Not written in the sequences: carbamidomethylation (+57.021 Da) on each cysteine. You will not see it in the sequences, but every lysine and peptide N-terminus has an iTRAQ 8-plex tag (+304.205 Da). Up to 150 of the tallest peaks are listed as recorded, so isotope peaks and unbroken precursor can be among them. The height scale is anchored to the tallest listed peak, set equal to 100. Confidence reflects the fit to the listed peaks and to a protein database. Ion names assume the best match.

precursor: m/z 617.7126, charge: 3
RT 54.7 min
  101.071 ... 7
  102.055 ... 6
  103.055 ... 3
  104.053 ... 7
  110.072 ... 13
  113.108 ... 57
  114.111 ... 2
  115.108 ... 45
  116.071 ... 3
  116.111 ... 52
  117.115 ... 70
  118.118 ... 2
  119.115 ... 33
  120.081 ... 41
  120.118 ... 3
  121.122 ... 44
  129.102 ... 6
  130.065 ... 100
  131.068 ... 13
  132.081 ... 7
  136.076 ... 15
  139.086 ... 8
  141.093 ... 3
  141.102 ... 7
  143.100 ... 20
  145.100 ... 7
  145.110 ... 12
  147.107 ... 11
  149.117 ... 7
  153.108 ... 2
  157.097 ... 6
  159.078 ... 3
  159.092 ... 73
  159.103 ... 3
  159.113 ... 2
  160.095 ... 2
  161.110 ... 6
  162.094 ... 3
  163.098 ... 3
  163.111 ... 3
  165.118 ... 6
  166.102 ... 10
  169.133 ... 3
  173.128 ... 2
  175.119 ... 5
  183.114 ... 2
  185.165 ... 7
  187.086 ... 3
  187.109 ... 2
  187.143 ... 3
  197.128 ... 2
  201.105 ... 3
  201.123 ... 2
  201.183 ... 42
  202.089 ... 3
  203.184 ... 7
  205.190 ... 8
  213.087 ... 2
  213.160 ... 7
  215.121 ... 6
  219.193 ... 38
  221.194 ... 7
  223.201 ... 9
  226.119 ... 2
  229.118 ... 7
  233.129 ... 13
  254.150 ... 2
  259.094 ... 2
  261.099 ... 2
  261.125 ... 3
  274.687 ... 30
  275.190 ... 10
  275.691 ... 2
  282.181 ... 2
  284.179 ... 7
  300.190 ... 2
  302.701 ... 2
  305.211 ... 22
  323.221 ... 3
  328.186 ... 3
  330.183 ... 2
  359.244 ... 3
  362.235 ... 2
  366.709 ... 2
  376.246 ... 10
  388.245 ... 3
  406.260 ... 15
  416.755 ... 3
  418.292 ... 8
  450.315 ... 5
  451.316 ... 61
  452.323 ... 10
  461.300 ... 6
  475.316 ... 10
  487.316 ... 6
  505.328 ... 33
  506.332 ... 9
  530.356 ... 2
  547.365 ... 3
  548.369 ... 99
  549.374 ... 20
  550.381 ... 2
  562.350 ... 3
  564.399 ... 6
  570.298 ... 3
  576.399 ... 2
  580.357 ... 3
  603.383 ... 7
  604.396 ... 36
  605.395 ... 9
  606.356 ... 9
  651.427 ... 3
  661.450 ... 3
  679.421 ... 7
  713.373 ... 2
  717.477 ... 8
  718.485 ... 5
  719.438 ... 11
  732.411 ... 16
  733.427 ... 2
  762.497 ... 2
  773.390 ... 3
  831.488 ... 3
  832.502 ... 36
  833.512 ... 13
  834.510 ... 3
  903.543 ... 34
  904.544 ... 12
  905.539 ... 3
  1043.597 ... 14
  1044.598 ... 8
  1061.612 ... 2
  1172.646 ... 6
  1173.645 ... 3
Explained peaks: 451.32 y1 +K, 548.37 y2 +P, 274.69 y2 2+, 661.45 y3 +L, 762.50 y4 +T, 406.26 b1 +T, 505.33 b2 +V, 604.40 b3 +V, 717.48 b4 +L, 832.50 b5 +D, 903.54 b6 +A, 530.36 y2-H2O, 487.32 b2-H2O, 1172.65 b8-H2O, 576.40 a3, 185.17 int. VL-CO, 201.12 int. LD-CO, 213.16 int. VL, 229.12 int. LD, 328.19 int. VLD, 159.09 Imm-W, 305.21 cleaved tag, 113.11 reporter, 114.11 reporter, 115.11 reporter, 116.11 reporter, 117.12 reporter, 118.12 reporter, 119.12 reporter, 120.12 reporter, 121.12 reporter, 160.10 Imm-W M+1, 275.19 y2 2+ M+1, 275.69 y2 2+ M+2, 452.32 y1 M+1, 506.33 b2 M+1, 549.37 y2 M+1, 550.38 y2 M+2, 605.40 b3 M+1, 718.49 b4 M+1, 833.51 b5 M+1, 834.51 b5 M+2, 904.54 b6 M+1, 905.54 b6 M+2, 1173.65 b8-H2O M+1
Match: TVVLDAWTLPK
Match confidence: near certain, 99%
Molecular formula: C73[13C]14H143N19[15N]2O22; Calculated monoisotopic mass: 1850.1127 Da; Intensity explained: 57%; Bond coverage: 10 of 10; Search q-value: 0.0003; Protein's organism: Ctenopharyngodon idella; Observed mass: 1850.116 Da; Order taken from the database: none

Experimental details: Enzymatic digestion was performed using trypsin. Instrument for these spectra: Q Exactive.